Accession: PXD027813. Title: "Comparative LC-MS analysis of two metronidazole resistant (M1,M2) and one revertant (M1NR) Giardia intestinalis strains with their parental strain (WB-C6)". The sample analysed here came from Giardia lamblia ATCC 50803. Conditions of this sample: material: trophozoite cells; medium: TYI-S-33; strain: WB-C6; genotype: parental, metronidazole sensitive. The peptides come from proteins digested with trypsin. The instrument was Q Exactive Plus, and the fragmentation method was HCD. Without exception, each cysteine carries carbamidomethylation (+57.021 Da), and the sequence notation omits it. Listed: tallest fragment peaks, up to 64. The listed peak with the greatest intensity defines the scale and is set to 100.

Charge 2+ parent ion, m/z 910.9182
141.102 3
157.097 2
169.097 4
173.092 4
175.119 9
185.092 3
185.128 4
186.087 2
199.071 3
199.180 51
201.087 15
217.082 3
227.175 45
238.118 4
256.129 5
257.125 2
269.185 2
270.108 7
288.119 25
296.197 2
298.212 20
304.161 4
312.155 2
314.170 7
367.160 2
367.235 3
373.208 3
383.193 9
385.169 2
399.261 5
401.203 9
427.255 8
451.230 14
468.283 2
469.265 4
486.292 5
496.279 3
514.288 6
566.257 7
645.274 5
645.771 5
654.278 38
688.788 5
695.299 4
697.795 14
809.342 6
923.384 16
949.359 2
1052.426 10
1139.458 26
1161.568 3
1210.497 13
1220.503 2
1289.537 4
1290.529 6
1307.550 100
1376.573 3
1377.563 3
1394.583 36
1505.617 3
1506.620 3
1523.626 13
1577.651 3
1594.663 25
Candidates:
  LIAESPASENNEDFER - very high
Elemental formula: C76H117N21O31
Theoretical neutral mass: 1819.8224 Da
Backbone bonds with an ion: 14 of 15
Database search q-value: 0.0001
From protein: Uncharacterized protein (GL50803_0017249, A8BAF5)
Residues: 375-390
Peak annotations: 141.10 -> PA-CO internal, 157.10 -> SP-CO internal, 169.10 -> PA internal, 173.09 -> AE-CO internal, 175.12 -> y1, 185.09 -> SP internal, 185.13 -> IA internal, 199.07 -> ES-H2O internal, 199.18 -> a2, 201.09 -> AE internal, 217.08 -> ES internal, 227.18 -> b2, 238.12 -> SPA-H2O internal, 256.13 -> SPA internal, 270.11 -> AES-H2O internal, 288.12 -> AES internal, 298.21 -> b3, 304.16 -> y2, 314.17 -> IAE internal, 385.17 -> AESP internal, 399.26 -> a4, 401.20 -> IAES internal, 427.26 -> b4, 451.23 -> y3, 486.29 -> a5, 496.28 -> b5-H2O, 514.29 -> b5, 566.26 -> y4, 645.27 -> y11-H2O^2+, 645.77 -> y11-NH3^2+, 654.28 -> y11^2+, 688.79 -> y12-H2O^2+, 695.30 -> y5, 697.80 -> y12^2+, 809.34 -> y6, 923.38 -> y7, 1052.43 -> y8, 1139.46 -> y9, 1210.50 -> y10, 1289.54 -> y11-H2O, 1290.53 -> y11-NH3, 1307.55 -> y11, 1376.57 -> y12-H2O, 1377.56 -> y12-NH3, 1394.58 -> y12, 1505.62 -> y13-H2O, 1506.62 -> y13-H2O isotope, 1523.63 -> y13, 1594.66 -> y14